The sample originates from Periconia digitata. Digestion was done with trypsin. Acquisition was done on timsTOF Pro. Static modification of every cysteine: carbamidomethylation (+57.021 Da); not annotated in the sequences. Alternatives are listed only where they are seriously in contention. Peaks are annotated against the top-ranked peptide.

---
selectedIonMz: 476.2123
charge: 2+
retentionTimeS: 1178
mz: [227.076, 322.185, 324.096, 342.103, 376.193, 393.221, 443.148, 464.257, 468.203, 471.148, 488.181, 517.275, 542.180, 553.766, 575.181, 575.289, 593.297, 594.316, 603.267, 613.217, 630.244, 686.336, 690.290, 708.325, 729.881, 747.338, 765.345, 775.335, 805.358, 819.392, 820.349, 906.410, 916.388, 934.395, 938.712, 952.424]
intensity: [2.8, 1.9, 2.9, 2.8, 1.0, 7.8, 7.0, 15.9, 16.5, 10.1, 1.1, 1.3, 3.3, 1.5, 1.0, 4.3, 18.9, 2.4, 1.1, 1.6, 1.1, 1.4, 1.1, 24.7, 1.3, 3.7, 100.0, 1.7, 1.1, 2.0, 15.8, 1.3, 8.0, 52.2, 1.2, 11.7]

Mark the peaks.
322.185 → y2 +FR
393.221 → y3 +A
464.257 → y4 +A
593.297 → y5 +E
708.325 → y6 +D
765.345 → y7 +G
630.244 → b6
376.193 → y3-NH3
575.289 → y5-H2O
747.338 → y7-H2O

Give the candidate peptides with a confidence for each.
WGDEAAFR
Confidence: confident, 99%

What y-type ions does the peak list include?
y2, y3, y4, y5, y6 and y7.

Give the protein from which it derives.
Superoxide dismutase (PDIGIT_LOCUS9213, A0A9W4UK25), residues 141 to 148.

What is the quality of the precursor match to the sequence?
The calculated m/z equals 476.2196; accordingly, the error equals -15.3 ppm.